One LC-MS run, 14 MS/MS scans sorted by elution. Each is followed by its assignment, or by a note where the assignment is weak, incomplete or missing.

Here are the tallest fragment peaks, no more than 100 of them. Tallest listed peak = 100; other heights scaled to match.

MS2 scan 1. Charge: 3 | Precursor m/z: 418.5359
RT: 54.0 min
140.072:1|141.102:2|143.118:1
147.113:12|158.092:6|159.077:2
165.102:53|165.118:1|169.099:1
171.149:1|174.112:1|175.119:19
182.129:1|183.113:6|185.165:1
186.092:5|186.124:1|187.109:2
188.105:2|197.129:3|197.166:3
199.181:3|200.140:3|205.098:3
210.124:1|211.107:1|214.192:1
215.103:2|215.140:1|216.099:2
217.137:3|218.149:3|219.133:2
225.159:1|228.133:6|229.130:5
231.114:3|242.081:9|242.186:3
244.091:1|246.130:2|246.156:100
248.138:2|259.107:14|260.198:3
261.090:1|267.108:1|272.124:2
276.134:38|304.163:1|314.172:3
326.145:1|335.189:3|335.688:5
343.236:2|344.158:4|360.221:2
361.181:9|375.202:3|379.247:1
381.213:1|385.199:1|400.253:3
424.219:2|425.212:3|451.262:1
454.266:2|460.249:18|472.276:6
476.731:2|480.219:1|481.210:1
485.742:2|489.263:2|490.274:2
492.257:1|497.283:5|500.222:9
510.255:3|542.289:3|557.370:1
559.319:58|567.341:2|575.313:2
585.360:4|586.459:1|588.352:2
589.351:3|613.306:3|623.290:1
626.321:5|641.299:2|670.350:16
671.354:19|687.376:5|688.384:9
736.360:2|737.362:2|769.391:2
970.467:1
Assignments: no assignments
Best hit: not identified
Observed mass: 1252.586 Da

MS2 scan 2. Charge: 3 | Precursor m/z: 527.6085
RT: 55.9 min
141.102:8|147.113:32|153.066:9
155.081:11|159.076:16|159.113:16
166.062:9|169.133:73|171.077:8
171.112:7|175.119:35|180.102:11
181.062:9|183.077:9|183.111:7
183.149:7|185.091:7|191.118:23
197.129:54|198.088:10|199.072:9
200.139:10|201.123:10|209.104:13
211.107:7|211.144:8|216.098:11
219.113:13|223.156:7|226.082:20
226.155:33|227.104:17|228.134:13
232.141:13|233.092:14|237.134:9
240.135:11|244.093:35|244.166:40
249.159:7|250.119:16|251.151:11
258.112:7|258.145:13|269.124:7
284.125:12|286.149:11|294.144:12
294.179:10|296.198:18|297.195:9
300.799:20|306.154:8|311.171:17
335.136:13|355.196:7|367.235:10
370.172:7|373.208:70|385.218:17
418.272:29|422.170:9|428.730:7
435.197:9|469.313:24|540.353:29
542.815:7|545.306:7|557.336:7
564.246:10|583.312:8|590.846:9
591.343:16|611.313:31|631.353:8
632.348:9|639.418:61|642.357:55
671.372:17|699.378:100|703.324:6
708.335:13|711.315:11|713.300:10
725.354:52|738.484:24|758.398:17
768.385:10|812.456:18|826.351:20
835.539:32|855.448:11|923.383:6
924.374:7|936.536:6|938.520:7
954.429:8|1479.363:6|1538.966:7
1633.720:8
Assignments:
* 147.11 = y1
* 373.21 = y3
* 557.34 = y5
* 671.37 = y6
* 758.40 = y7
* 855.45 = y8
* 286.15 = b2
* 385.22 = b3
* 611.31 = b5
* 725.35 = b6
* 258.15 = y2-H2O
* 355.20 = y3-H2O
* 269.12 = b2-NH3
* 708.34 = b6-NH3
Best hit: ERVPENPSNALPEK with an M+1 precursor (98%)
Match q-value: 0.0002; Observed mass: 1579.804 Da (M+1 peak)

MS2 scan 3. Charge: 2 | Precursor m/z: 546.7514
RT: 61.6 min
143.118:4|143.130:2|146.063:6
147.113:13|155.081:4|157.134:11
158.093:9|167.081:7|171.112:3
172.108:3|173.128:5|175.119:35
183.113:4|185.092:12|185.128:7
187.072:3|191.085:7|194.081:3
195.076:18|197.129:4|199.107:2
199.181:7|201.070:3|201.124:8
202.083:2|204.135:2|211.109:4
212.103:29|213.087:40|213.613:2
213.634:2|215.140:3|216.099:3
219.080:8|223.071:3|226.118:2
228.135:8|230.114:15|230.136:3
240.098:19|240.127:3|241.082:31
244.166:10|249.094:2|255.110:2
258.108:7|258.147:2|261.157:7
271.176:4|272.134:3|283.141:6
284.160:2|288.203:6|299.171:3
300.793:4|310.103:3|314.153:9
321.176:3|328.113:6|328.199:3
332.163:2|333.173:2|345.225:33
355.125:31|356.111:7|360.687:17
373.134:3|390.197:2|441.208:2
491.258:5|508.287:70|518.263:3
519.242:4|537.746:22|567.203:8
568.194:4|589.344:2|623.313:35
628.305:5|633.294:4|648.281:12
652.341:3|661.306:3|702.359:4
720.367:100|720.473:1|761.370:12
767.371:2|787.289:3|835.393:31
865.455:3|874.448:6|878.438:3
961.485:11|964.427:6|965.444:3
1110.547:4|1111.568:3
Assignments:
* 175.12 = y1
* 288.20 = y2
* 345.23 = y3
* 508.29 = y4
* 623.31 = y5
* 720.37 = y6
* 360.69 = y6^2
* 835.39 = y7
* 964.43 = y8
* 258.11 = b2
* 373.13 = b3
* 158.09 = y1-NH3
* 271.18 = y2-NH3
* 328.20 = y3-NH3
* 491.26 = y4-NH3
* 702.36 = y6-H2O
* 240.10 = b2-H2O
* 241.08 = b2-NH3
* 355.13 = b3-H2O
* 356.11 = b3-NH3
* 567.20 = b5-H2O
* 568.19 = b5-NH3
* 787.29 = b7-H2O
* 230.11 = a2
* 537.75 = p-H2O^2
* 143.12 = int GL-CO
* 171.11 = int GL
* 185.09 = int DP-CO
* 213.09 = int DP
* 328.11 = int DPD
Best hit: QEDPDYGLR (99%)
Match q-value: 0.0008; Observed mass: 1091.488 Da

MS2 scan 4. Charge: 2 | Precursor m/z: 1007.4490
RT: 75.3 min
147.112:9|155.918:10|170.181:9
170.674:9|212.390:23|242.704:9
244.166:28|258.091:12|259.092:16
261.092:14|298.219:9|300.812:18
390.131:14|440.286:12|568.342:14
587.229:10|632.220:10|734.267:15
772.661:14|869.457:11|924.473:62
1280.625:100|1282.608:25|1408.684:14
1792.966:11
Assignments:
* 147.11 = y1
* 244.17 = y2
* 440.29 = y4
* 568.34 = y6
* 924.47 = y10
* 1280.63 = y13
* 1408.68 = y15
* 261.09 = b2
* 390.13 = b3
* 734.27 = b7
* 258.09 = int PC[+57.0215]
* 259.09 = int EE
Best hit: MEEESGAPC[+57.0215]VPSGN[+0.9840]GAPVPK (85%) or none of these (15%)
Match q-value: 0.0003; Observed mass: 2012.883 Da

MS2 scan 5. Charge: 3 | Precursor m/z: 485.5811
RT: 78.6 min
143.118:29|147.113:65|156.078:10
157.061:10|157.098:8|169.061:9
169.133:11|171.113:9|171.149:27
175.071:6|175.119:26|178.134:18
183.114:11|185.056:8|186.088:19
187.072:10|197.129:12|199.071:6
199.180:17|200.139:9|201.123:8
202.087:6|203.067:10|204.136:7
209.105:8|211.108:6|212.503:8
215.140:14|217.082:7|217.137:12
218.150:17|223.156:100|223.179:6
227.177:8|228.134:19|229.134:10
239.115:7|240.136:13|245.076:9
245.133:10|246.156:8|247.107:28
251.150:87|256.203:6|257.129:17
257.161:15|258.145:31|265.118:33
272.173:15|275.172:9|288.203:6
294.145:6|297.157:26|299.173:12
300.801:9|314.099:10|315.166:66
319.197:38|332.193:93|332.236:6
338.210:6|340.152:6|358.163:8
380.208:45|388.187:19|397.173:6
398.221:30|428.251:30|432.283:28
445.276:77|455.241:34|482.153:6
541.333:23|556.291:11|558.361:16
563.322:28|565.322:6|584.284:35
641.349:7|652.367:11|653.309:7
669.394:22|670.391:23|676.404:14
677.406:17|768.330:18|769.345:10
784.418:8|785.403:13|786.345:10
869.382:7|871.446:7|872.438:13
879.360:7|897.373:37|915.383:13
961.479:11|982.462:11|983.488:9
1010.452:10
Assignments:
* 147.11 = y1
* 275.17 = y2
* 332.19 = y3
* 445.28 = y4
* 558.36 = y5
* 669.39 = y6
* 784.42 = y7
* 871.45 = y8
* 251.15 = b2
* 398.22 = b3
* 455.24 = b4
* 584.28 = b5
* 786.35 = b7
* 897.37 = b8
* 1010.45 = b9
* 257.16 = y2-H2O
* 258.15 = y2-NH3
* 315.17 = y3-NH3
* 428.25 = y4-NH3
* 541.33 = y5-NH3
* 652.37 = y6-NH3
* 380.21 = b3-H2O
* 653.31 = b6-H2O
* 768.33 = b7-H2O
* 879.36 = b8-H2O
* 223.16 = a2
* 556.29 = a5
* 869.38 = a8
* 982.46 = a9
* 143.12 = int IG-CO
* 169.06 = int GE-H2O
* 171.11 = int IG
* 175.07 = int SD-CO
* 185.06 = int SD-H2O
* 186.09 = int GQ
* 187.07 = int GE
* 199.07 = int ES-H2O
* 199.18 = int LI-CO
* 203.07 = int SD
* 217.08 = int ES
* 227.18 = int LI
* 299.17 = int IGQ
* 314.10 = int SDE[-18.0106]
* 338.21 = int E[-18.0106]LI
* 340.15 = int DE[-18.0106]L
Best hit: HIFGESDE[-18.0106]LIGQK (70%) or HIFGESD[-18.0106]ELIGQK (10%) or HIFGES[-18.0106]DELIGQK (5%)
These differ only in where the modification sits.
Observed mass: 1453.721 Da

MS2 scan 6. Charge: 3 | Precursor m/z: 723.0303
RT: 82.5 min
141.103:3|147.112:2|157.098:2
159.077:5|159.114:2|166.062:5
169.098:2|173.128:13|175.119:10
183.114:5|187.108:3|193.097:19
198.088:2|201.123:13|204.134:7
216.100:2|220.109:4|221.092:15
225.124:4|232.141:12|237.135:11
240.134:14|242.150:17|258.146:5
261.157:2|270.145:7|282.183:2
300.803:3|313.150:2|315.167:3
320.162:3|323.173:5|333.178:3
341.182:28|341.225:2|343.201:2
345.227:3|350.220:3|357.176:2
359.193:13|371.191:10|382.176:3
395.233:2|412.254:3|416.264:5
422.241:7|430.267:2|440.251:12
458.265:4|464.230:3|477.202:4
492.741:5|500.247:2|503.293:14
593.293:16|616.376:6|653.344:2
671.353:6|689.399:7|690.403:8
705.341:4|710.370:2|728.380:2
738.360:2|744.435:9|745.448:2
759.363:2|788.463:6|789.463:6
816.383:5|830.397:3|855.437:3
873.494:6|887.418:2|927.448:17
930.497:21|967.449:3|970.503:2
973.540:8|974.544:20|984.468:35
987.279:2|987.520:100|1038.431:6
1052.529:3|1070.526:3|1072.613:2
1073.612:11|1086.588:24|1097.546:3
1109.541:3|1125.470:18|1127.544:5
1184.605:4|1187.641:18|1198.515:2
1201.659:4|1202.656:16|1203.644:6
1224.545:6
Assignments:
* 175.12 = y1
* 500.25 = y3
* 816.38 = y6
* 887.42 = y7
* 984.47 = y8
* 492.74 = y8^2
* 1097.55 = y9
* 1184.61 = y10
* 237.14 = b2
* 350.22 = b3
* 671.35 = b6
* 855.44 = b8
* 1070.53 = b10
* 967.45 = y8-NH3
* 653.34 = b6-H2O
* 1052.53 = b10-H2O
Best hit: VHLSFSPSQSLPASQTH[+57.0215]MR (35%) or none of these (65%)
Observed mass: 2166.069 Da

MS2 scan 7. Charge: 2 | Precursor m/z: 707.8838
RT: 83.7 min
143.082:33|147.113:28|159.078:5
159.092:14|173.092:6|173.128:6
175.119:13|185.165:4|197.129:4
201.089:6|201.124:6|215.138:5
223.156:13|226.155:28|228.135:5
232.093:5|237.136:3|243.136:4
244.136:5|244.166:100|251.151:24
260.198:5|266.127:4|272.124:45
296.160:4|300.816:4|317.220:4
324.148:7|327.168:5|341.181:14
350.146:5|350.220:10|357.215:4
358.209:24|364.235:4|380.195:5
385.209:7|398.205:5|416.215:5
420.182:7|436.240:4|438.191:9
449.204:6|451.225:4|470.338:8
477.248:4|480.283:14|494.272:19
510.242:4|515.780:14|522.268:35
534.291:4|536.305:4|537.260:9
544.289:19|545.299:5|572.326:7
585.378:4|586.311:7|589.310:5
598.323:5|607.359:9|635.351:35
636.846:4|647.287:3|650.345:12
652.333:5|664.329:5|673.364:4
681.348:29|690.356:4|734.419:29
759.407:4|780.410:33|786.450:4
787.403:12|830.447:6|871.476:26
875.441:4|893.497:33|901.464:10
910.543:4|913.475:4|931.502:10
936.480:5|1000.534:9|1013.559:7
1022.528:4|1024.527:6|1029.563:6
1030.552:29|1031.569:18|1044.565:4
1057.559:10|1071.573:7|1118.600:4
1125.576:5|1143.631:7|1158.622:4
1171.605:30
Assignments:
* 147.11 = y1
* 244.17 = y2
* 358.21 = y3
* 544.29 = y4
* 681.35 = y5
* 780.41 = y6
* 893.50 = y7
* 1030.55 = y8
* 515.78 = y8^2
* 1143.63 = y9
* 572.33 = y9^2
* 636.85 = y10^2
* 143.08 = b2
* 272.12 = b3
* 385.21 = b4
* 522.27 = b5
* 635.35 = b6
* 734.42 = b7
* 871.48 = b8
* 436.24 = b8^2
* 1057.56 = b9
* 1171.61 = b10
* 586.31 = b10^2
* 226.16 = y2-H2O
* 341.18 = y3-NH3
* 664.33 = y5-NH3
* 357.22 = a4
* 494.27 = a5
* 607.36 = a6
* 1029.56 = a9
* 173.09 = int AE-CO
* 201.09 = int AE
* 215.14 = int EL-CO
* 223.16 = int LH-CO
* 237.14 = int VH
* 243.14 = int EL
* 251.15 = int LH
* 324.15 = int HW
* 350.22 = int HLV
* 364.24 = int LHL
* 380.20 = int ELH
* 438.19 = int HWN
* 537.26 = int VHWN
* 159.09 = W immonium
Best hit: AAELHLVHWNPK (99%)
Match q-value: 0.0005; Observed mass: 1413.753 Da

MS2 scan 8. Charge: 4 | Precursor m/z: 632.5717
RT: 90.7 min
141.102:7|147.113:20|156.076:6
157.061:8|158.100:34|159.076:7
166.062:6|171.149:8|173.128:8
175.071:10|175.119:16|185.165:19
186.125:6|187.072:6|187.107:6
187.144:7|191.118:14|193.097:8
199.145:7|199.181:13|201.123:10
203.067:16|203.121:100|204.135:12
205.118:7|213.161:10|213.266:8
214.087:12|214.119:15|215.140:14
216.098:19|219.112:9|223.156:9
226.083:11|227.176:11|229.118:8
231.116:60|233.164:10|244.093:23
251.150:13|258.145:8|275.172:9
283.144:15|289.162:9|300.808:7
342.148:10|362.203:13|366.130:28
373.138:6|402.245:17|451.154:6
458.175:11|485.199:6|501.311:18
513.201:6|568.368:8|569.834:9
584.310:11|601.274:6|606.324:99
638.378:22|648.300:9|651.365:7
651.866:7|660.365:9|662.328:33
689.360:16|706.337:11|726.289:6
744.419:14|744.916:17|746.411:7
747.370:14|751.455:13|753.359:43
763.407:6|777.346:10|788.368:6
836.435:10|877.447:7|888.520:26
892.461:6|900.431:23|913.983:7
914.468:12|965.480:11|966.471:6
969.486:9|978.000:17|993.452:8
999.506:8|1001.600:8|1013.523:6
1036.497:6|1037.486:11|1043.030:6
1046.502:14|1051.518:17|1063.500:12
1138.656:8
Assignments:
* 175.12 = y1
* 289.16 = y3
* 402.25 = y4
* 501.31 = y5
* 638.38 = y6
* 751.46 = y7
* 888.52 = y8
* 1001.60 = y9
* 1138.66 = y10
* 569.83 = y10^2
* 651.37 = y11^2
* 744.42 = y13^2
* 913.98 = y17^2
* 978.00 = y19^2
* 231.12 = b2
* 1063.50 = b20^2
* 969.49 = y19-NH3^2
* 203.12 = a2
* 226.08 = int GAD[-18.0106]
* 651.87 = y11^2 M+1
* 744.92 = y13^2 M+1
Best hit: MVVNEGAD[-18.0106]GGQSVYHIHLHVLGGR (80%) or none of these (20%)
Observed mass: 2526.258 Da

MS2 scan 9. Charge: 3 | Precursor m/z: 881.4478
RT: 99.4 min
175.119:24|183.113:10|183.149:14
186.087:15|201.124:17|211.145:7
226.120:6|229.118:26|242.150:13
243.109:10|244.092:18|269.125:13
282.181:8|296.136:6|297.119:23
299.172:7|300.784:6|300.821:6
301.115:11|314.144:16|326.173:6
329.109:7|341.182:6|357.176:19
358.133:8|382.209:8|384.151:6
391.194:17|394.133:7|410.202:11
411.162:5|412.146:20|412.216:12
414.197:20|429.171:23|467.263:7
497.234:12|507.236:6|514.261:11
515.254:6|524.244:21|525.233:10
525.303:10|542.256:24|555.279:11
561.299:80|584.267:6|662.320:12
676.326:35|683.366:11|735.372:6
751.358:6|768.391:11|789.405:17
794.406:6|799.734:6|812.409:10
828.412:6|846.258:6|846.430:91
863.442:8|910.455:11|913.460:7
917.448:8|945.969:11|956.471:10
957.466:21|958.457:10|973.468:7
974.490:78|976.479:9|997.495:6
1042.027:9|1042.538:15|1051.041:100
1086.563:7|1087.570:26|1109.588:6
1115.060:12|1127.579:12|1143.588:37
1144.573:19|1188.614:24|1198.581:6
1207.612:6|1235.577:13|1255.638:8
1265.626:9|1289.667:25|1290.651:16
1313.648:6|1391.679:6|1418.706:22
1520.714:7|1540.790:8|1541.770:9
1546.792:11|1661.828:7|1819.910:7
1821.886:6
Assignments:
* 175.12 = y1
* 391.19 = y3
* 561.30 = y5
* 676.33 = y6
* 789.41 = y7
* 846.43 = y8
* 974.49 = y9
* 1087.57 = y10
* 1188.61 = y11
* 1289.67 = y12
* 1418.71 = y13
* 1546.79 = y14
* 1661.83 = y15
* 1819.91 = y17
* 910.46 = y17^2
* 945.97 = y18^2
* 1051.04 = y20^2
* 1086.56 = y21^2
* 1115.06 = y22^2
* 1143.59 = y23^2
* 1207.61 = y24^2
* 229.12 = b2
* 357.18 = b3
* 414.20 = b4
* 542.26 = b6
* 828.41 = y8-H2O
* 956.47 = y9-H2O
* 957.47 = y9-NH3
* 1042.03 = y20-H2O^2
* 1042.54 = y20-NH3^2
* 524.24 = b6-H2O
* 525.23 = b6-NH3
* 735.37 = b8-NH3
* 201.12 = a2
* 514.26 = a6
* 183.15 = int PL-CO
* 186.09 = int QG
* 211.15 = int PL
* 226.12 = int GAP
* 242.15 = int IQ
* 243.11 = int QGG
* 244.09 = int DQ
* 282.18 = int APL
* 299.17 = int IQG
* 301.12 = int DQG
* 314.14 = int QGGA
* 358.13 = int DQGG
* 555.28 = int PLAGTN[+0.9840]
Best hit: LDQGGAPLAGTN[+0.9840]KETTIQGLDGLSER (98%)
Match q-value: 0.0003; Observed mass: 2641.322 Da

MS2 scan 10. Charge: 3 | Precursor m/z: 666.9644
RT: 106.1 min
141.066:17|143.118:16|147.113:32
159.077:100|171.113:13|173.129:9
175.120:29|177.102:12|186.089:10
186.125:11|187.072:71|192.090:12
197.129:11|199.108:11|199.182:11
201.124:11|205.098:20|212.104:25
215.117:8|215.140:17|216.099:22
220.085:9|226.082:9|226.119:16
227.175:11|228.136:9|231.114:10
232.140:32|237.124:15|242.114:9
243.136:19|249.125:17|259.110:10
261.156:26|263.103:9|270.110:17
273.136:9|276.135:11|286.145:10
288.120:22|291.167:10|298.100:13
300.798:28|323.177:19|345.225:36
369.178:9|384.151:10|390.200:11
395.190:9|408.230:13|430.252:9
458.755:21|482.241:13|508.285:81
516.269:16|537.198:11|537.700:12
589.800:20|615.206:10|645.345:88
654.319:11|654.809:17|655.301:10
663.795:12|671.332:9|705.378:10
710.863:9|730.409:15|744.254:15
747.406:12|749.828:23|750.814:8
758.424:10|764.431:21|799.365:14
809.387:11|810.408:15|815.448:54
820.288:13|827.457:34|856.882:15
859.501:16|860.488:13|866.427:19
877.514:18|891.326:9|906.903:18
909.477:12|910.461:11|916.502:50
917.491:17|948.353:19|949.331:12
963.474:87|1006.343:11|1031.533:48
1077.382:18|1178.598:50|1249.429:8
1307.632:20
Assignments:
* 147.11 = y1
* 261.16 = y2
* 390.20 = y3
* 730.41 = y6
* 827.46 = y7
* 663.80 = y12^2
* 749.83 = y14^2
* 799.37 = y15^2
* 906.90 = y17^2
* 187.07 = b2
* 288.12 = b3
* 243.14 = y4-H2O^2
* 654.81 = y12-H2O^2
* 655.30 = y12-NH3^2
* 270.11 = b3-H2O
* 384.15 = b4-H2O
* 159.08 = a2
* 276.14 = int GFA
Best hit: DATNVGDEGGFAPNILENK + a potassium ion in place of a proton (+37.956 Da) (site open) (90%)
Observed mass: 1997.871 Da

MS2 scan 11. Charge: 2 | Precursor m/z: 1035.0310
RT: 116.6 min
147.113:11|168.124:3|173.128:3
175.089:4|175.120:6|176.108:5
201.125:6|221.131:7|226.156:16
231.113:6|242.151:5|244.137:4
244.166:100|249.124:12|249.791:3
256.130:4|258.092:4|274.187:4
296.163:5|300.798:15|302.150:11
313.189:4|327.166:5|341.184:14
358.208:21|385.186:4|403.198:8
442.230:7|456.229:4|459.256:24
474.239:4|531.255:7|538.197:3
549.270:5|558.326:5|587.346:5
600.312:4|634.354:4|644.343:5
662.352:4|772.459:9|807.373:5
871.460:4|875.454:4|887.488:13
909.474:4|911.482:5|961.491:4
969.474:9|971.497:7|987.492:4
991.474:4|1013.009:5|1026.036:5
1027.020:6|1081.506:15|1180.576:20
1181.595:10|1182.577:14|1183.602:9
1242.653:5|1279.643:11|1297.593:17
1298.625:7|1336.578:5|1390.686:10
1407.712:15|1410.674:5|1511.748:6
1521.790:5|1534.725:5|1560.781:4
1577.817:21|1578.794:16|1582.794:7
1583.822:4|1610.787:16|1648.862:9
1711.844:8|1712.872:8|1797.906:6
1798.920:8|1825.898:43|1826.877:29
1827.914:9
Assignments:
* 147.11 = y1
* 244.17 = y2
* 358.21 = y3
* 459.26 = y4
* 558.33 = y5
* 772.46 = y7
* 887.49 = y8
* 1081.51 = y10
* 1180.58 = y11
* 1279.64 = y12
* 1407.71 = y13
* 1577.82 = y15
* 1648.86 = y16
* 875.45 = y17^2
* 961.49 = y19^2
* 249.12 = b2
* 549.27 = b6
* 662.35 = b7
* 1182.58 = b12
* 1297.59 = b13
* 1410.67 = b14
* 1511.75 = b15
* 1610.79 = b16
* 1711.84 = b17
* 1825.90 = b18
* 226.16 = y2-H2O
* 341.18 = y3-NH3
* 442.23 = y4-NH3
* 1390.69 = y13-NH3
* 1560.78 = y15-NH3
* 231.11 = b2-H2O
* 302.15 = b3-H2O
* 403.20 = b4-H2O
* 474.24 = b5-H2O
* 531.26 = b6-H2O
* 644.34 = b7-H2O
* 871.46 = b9-H2O
* 221.13 = a2
* 634.35 = a7
* 1797.91 = a18
* 1026.04 = p-H2O^2
* 173.13 = int TV-CO
* 201.13 = int TV
* 242.15 = int IQ
* 1798.92 = a18 M+1
Best hit: FTATAGIQVVGDDLTVTNPK + a sodium ion in place of a proton (+21.982 Da) (site open) (90%)
Observed mass: 2068.047 Da

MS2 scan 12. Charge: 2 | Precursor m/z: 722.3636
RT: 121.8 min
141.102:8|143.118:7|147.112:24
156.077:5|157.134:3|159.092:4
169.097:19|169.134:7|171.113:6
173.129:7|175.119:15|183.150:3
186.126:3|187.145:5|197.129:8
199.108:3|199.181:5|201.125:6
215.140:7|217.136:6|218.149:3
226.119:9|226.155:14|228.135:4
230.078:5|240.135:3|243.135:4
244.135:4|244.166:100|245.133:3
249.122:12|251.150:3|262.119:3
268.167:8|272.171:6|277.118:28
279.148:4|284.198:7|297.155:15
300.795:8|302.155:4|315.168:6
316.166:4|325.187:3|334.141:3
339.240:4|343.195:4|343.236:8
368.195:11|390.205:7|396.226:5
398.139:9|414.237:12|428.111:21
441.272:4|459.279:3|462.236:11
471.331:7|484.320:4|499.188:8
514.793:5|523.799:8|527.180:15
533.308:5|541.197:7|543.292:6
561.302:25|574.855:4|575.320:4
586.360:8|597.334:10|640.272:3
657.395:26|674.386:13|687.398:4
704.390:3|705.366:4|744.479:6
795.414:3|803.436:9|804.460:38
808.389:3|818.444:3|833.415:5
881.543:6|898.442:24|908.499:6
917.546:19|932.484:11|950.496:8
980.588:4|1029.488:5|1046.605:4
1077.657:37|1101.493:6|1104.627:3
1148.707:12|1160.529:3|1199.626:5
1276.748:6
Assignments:
* 147.11 = y1
* 244.17 = y2
* 343.24 = y3
* 471.33 = y4
* 586.36 = y5
* 657.40 = y6
* 804.46 = y7
* 917.55 = y8
* 459.28 = y8^2
* 1046.61 = y9
* 523.80 = y9^2
* 597.33 = y10^2
* 398.14 = b3
* 527.18 = b4
* 640.27 = b5
* 1101.49 = b9
* 226.16 = y2-H2O
* 514.79 = y9-H2O^2
* 499.19 = a4
* 315.17 = int ADK
* 334.14 = int FAD
* 390.21 = int FEL
* 414.24 = int ADKV
* 428.11 = int C[+47.9847]FE
* 462.24 = int FADK
* 541.20 = int C[+47.9847]FEL
Best hit: VC[+47.9847]FELFADKVPK (90%)
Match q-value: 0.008; Observed mass: 1442.713 Da

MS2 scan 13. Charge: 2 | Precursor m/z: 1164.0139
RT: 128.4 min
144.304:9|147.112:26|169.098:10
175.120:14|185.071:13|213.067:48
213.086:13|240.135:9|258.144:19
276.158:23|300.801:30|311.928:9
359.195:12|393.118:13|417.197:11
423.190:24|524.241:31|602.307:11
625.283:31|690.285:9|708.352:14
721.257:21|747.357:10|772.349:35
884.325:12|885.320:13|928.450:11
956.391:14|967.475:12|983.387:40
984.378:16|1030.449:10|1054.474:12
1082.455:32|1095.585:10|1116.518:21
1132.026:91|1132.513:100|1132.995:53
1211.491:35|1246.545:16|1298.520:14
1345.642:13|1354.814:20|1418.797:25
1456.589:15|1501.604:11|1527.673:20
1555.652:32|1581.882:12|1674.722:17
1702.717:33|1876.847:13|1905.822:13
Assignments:
* 147.11 = y1
* 276.16 = y2
* 423.19 = y3
* 524.24 = y4
* 625.28 = y5
* 772.35 = y6
* 928.45 = y8
* 1116.52 = y10
* 1082.46 = b10
* 1211.49 = b11
* 1298.52 = b12
* 1456.59 = b14
* 1555.65 = b15
* 1702.72 = b16
* 258.14 = y2-H2O
* 708.35 = y6-CH4SO
* 1527.67 = a15
Best hit: RGDAGAEYVM[+31.9898]ESTGVFTTM[+15.9949]EK (65%) or RGDAGAEYM[+31.9898]VESTGVFTTM[+15.9949]EK (5%) or none of these (30%)
The peaks leave doubt about the order of one residue pair.
Observed mass: 2326.013 Da

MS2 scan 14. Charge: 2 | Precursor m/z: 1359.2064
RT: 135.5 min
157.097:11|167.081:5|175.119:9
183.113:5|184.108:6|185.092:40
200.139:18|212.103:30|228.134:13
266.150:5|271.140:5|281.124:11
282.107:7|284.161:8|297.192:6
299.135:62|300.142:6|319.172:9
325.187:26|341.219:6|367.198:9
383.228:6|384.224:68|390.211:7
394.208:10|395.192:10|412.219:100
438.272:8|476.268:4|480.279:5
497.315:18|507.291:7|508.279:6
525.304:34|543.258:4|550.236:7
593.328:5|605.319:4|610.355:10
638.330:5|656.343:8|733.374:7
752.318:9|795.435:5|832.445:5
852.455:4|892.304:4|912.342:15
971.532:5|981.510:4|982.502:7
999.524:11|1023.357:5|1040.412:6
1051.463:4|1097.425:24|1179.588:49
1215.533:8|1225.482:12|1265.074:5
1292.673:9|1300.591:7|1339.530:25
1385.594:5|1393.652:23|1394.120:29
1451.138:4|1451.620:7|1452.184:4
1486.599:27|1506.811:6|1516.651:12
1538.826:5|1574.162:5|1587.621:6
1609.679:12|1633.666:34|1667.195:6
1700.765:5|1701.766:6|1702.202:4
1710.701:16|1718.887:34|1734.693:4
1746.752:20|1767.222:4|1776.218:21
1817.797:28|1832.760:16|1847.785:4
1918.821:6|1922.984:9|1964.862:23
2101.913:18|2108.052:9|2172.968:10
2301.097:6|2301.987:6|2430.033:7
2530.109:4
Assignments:
* 476.27 = y4
* 605.32 = y5
* 733.37 = y6
* 832.45 = y7
* 1179.59 = y10
* 1292.67 = y11
* 1506.81 = y13
* 1718.89 = y15
* 1922.98 = y17
* 2108.05 = y19
* 185.09 = b2
* 284.16 = b3
* 383.23 = b4
* 610.36 = b6
* 795.44 = b8
* 852.46 = b9
* 999.52 = b10
* 1538.83 = b15
* 167.08 = b2-H2O
* 266.15 = b3-H2O
* 593.33 = b6-NH3
* 981.51 = b10-H2O
* 982.50 = b10-NH3
* 157.10 = a2
* 971.53 = a10
* 384.22 = int VNLG
Best hit: PSVVNLGQGFPDITLPSYVQEELSK (99%)
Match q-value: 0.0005; Observed mass: 2716.398 Da

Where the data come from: In terms of species, the sample is from Rattus norvegicus. Conditions of this sample: strain: Sprague-Dawley; material: liver; treatment: disulfiram; dose: 100 mg/kg body weight; medium: standard diet; time: 12 weeks. Peptides were generated by digestion with trypsin. MS instrument: Q Exactive | fragmentation: HCD.